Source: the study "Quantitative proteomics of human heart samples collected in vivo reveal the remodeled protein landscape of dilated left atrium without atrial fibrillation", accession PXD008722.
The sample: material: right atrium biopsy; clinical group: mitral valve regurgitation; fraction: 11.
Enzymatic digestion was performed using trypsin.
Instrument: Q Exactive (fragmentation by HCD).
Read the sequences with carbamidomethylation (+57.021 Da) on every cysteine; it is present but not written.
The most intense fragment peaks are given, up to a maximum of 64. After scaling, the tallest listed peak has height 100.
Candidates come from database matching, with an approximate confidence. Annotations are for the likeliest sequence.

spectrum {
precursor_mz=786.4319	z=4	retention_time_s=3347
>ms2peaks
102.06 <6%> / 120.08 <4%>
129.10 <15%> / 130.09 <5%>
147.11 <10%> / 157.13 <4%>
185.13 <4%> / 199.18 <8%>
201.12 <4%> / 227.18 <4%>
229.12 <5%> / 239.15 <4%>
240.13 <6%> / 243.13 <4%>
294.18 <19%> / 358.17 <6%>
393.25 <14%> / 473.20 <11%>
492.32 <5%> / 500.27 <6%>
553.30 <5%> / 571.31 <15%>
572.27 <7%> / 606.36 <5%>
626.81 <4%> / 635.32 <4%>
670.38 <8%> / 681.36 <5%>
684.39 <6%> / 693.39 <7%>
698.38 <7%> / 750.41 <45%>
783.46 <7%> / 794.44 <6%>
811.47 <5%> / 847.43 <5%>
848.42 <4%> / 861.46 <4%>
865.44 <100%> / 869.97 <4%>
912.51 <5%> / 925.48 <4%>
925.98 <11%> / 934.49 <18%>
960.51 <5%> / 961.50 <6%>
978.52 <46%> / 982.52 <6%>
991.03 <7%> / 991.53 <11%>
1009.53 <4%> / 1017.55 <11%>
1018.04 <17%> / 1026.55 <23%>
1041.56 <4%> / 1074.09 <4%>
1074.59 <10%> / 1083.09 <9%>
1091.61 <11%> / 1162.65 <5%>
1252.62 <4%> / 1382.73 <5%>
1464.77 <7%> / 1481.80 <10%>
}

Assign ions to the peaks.
147.11 = y1 +K | 294.18 = y2 +F | 393.25 = y3 +V | 492.32 = y4 +V | 606.36 = y5 +N | 693.39 = y6 +S | 750.41 = y7 +G | 865.44 = y8 +D | 978.52 = y9 +L | 1091.61 = y10 +L | 1162.65 = y11 +A | 698.38 = b6 | 811.47 = b7 +L | 912.51 = b8 +T | 1041.56 = b9 +E | 635.32 = b11++ +NN | 1382.73 = b12 +I | 1481.80 = b13 +V | 869.97 = b15++ +KE | 934.49 = b16++ +E | 991.03 = b17++ +L | 1026.55 = b18++ +A | 1083.09 = b19++ +L | 129.10 = y1-H2O | 130.09 = y1-NH3 | 847.43 = y8-H2O | 848.42 = y8-NH3 | 960.51 = y9-H2O | 961.50 = y9-NH3 | 1074.59 = y10-NH3 | 239.15 = b2-H2O | 240.13 = b2-NH3 | 120.08 = b2-H2O++ | 553.30 = b5-NH3 | 681.36 = b6-NH3 | 794.44 = b7-NH3 | 1252.62 = b11-NH3 | 626.81 = b11-NH3++ | 1464.77 = b13-NH3 | 861.46 = b15-NH3++ | 925.48 = b16-H2O++ | 925.98 = b16-NH3++ | 982.52 = b17-NH3++ | 1017.55 = b18-H2O++ | 1018.04 = b18-NH3++ | 1074.09 = b19-H2O++ | 157.13 = internal-LA-CO | 185.13 = internal-LA | 199.18 = internal-LL-CO | 201.12 = internal-LD-CO | 227.18 = internal-LL | 229.12 = internal-LD | 243.13 = internal-LE | 358.17 = internal-GSNV | 500.27 = internal-KEEL | 102.06 = immonium E | 991.53 = b17++ isotope

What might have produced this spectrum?
QKLEAQLTENNIVKEELALLDGSNVVFK
Confidence: high, 99%